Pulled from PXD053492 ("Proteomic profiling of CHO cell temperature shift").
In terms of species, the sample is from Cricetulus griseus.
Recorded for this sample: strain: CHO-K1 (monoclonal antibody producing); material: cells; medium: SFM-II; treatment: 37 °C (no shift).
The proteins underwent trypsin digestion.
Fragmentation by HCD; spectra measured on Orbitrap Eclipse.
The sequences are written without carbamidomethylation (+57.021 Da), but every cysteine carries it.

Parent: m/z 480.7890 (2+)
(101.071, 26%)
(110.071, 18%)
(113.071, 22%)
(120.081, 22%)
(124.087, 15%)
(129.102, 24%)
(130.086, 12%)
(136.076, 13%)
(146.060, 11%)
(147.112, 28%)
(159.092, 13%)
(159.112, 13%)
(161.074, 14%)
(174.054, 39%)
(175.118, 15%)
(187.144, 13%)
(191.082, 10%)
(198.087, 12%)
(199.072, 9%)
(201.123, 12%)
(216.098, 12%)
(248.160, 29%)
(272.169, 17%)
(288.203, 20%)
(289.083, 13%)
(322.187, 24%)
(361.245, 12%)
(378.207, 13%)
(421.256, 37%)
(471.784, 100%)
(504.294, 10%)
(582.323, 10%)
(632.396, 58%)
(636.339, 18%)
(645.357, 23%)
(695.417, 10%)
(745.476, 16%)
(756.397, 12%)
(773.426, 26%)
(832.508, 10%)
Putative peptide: QSIGTLLTK
Estimated confidence: 0.99
Competing matches: none found
Calculated monoisotopic mass: 959.5651 Da | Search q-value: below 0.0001 | Protein match: Sister chromatid cohesion protein DCC1 (LOC118237659, A0A9J7GJK9) | Residues: 459-467 | Organism: Cricetulus griseus | Precursor neutral mass: 959.563 Da | Order not shown by the fragments: G4-L6
Peak annotations:
471.784: p-18^2
632.396: y6
248.160: y2
147.112: y1
101.071: a1
129.102: y1-18
745.476: y7
216.098: b2
201.123: int(SI)
361.245: y3
130.086: y1-17
198.087: b2-18
832.508: y8
582.323: b6-18
695.417: b7-18
199.072: b2-17